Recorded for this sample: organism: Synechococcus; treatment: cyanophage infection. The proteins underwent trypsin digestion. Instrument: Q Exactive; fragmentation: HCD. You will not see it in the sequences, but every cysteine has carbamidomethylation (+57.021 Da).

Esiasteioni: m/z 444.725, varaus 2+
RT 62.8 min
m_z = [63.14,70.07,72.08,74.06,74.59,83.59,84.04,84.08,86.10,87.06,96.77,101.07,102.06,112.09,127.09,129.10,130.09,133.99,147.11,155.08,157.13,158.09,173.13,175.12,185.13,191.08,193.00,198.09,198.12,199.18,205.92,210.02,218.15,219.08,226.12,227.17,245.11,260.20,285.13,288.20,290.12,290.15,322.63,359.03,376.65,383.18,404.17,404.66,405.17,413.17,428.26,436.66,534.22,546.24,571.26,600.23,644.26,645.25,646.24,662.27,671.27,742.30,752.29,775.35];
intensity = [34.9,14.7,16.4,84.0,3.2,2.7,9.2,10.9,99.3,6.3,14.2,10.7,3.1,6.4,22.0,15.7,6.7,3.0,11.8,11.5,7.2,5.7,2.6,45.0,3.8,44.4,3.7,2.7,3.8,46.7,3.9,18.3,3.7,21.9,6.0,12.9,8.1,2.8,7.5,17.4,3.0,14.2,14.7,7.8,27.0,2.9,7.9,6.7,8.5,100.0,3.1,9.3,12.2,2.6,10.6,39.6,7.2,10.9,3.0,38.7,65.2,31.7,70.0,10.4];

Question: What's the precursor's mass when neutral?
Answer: Subtract 1.00728 from the m/z and multiply the result by 2: 887.435 Da.

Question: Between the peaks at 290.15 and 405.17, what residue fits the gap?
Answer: The interval measures 115.02 and matches aspartate (D), residue mass 115.03.

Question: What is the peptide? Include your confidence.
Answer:
1. LLQEDDR 99%

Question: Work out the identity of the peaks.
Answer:
| m/z | ion |
|---|---|
| 86.10 | imm L/I |
| 199.18 | a2 |
| 175.12 | y1 |
| 662.27 | y5 |
| 322.63 | y5-H2O^2+ |
| 290.15 | y2 |
| 227.17 | b2 |
| 534.22 | y4 |
| 645.25 | y5-NH3 |
| 101.07 | imm Q |
| 775.35 | y6 |
| 84.04 | imm E-H2O |
| 405.17 | y3 |
| 644.26 | y5-H2O |
| 112.09 | imm R-NH3 |
| 158.09 | y1-NH3 |
| 102.06 | imm E |

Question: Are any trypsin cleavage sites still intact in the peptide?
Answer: None.

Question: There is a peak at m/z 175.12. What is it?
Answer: m/z 175.12 is assigned as y1, that is, the last residue (R), charge 1+.